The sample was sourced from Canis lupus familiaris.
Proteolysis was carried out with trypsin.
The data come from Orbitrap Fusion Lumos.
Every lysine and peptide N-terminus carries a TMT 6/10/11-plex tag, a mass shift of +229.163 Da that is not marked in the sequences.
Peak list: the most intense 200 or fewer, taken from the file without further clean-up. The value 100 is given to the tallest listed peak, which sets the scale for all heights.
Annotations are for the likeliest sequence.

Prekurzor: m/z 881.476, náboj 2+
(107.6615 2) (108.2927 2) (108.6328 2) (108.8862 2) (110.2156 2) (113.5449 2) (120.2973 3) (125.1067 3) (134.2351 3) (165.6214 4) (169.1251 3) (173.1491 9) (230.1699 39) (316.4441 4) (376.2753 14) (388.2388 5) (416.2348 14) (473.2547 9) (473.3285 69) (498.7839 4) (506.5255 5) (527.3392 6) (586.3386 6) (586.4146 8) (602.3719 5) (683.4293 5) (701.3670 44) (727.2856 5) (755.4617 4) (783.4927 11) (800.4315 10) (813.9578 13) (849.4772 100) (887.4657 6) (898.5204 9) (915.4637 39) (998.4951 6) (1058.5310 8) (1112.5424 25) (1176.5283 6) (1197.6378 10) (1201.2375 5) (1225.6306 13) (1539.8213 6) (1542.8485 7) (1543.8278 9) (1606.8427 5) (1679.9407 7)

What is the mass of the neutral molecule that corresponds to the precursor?
Result 1760.937 Da; calc: (m/z − 1.00728) × 2.

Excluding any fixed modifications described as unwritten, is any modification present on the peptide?
Yes. To report: oxidation on M8.

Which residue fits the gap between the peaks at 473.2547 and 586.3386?
Delta = 113.0839; match: leucine or isoleucine (L/I) (residue mass 113.0841).

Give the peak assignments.
p-64^2 at 849.4772; y2 at 473.3285; b5 at 701.3670; b7 at 915.4637; tag ion at 230.1699; b9-64 at 1112.5424; y1 at 376.2753; b2 at 416.2348; b10-64 at 1225.6306; y5-64 at 783.4927; b6 at 800.4315; y6-64 at 898.5204; b3 at 473.2547; y3 at 586.4146; b8-64 at 998.4951; b9 at 1176.5283; a7 at 887.4657; b4 at 586.3386; a2 at 388.2388; y4-17 at 683.4293

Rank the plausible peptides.
1. GEGLDVDM[Oxidation]NLPK | 99%